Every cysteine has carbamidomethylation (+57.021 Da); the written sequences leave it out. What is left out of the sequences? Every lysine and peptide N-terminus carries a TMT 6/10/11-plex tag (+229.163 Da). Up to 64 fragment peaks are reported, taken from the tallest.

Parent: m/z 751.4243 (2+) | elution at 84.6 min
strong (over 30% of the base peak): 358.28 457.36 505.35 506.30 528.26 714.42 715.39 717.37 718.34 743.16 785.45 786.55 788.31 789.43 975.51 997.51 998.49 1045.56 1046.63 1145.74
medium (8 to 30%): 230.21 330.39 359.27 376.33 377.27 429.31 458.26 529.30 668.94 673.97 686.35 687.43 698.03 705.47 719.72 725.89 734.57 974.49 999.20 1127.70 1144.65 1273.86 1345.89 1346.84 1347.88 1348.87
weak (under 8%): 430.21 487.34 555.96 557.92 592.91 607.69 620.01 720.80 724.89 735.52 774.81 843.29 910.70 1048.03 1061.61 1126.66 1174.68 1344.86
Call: QVAWAPDEK
Chance of being right: 99%
Mods: only the fixed ones | Elemental formula: C63[13C]8H110N14[15N]2O19 | Calculated monoisotopic mass: 1500.8342 Da | Error: -0.1 ppm | Intensity explained: 47% | Bond coverage: 7 of 8 | From protein: Clathrin heavy chain (PAPYR_3055, A0ABQ8UVL9) | Residues: 552-560 | Organism: Paratrimastix pyriformis | Measured neutral mass: 1500.834 Da | Residues the ladder does not order: P6-D7
Ions assigned:
717.37,y4+
505.35,y2+
785.45,b5+
528.26,b3+
358.28,b1+ or y1-H2O+
788.31,y5+
714.42,b4+
457.36,b2+
506.30,y2+ isotope
1045.56,y7+
997.51,b7+
529.30,b3+ isotope
974.49,y6+
376.33,y1+
330.39,a1+
1144.65,y8+
429.31,a2+
487.34,y2-H2O+

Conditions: Sample species: Paratrimastix pyriformis. Differential centrifugation fractions (9 pellets plus cytosol); SP3 trypsin digestion; TMT10plex labelling; pooled and high-pH reversed-phase fractionated into 8 fractions; nanoLC on 50 cm EASY-Spray column, Orbitrap Fusion SPS-MS3. The sample: material: cells; tmt channels: differential centrifugation subcellular fractions (LOPIT). Enzyme: trypsin. The instrument in this experiment was Orbitrap Fusion; ions were fragmented by CID. Fragment m/z values are accurate only to about 0.5.